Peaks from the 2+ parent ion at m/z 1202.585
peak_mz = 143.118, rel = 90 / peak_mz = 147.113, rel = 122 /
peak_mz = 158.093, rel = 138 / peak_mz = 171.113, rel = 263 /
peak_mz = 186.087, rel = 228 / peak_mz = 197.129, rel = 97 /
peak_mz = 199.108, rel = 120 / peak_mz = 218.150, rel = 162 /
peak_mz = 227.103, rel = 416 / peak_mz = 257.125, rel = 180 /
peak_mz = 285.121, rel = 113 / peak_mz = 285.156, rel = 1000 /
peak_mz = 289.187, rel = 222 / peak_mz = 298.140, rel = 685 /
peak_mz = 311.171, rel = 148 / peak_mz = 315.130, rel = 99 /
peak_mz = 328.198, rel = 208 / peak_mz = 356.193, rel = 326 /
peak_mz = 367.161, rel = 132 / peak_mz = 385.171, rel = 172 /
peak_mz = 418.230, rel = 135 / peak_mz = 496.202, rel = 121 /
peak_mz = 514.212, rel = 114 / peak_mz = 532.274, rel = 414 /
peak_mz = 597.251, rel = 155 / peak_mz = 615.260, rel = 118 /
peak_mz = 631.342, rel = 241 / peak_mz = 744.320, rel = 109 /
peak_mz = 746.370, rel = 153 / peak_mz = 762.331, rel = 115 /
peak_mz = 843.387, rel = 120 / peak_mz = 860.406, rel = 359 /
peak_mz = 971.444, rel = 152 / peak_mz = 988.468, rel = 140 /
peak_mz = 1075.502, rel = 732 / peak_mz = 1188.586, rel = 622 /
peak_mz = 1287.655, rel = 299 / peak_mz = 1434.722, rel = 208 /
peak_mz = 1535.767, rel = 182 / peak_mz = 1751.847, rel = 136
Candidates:
1. VANAPEASETFVLSQNDVNEAAK: 0.99
PTMs: none | Chemical formula: C102H162N28O39 | Intensity explained: 90% | Protein match: Coatomer subunit gamma (LOC118280356, A0A2H1WIN6) | Measured neutral mass: 2403.155 Da | Stretches of unproven order: V1-A2, P5-A7, S8-E9
What each peak is:
147.113  y1
218.150  y2
289.187  y3
418.230  y4
532.274  y5
631.342  y6
746.370  y7
860.406  y8
988.468  y9
1075.502  y10
1188.586  y11
1287.655  y12
1434.722  y13
1535.767  y14
1751.847  y16
171.113  b2
285.156  b3
356.193  b4
843.387  y8-NH3
971.444  y9-NH3
143.118  a2
328.198  a4
158.093  int(AN-CO)
186.087  int(AN)
199.108  int(PE-CO)
227.103  int(PE)
257.125  int(ANA)
298.140  int(APE)
315.130  int(NEA)
385.171  int(PEAS)
514.212  int(PEASE)
615.260  int(PEASET)

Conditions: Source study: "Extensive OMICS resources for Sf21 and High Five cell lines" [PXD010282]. Species listed for the study: Spodoptera frugiperda and Trichoplusia ni. Experimental condition: strain: Sf21; material: cells; extract: tryptic peptides, high pH reversed-phase prefractionated; method: MaxQuant Andromeda peak list, HCD FTMS. Digestion protease: trypsin. Fragment peaks have been charge-reduced to 1+ wherever their charge could be determined.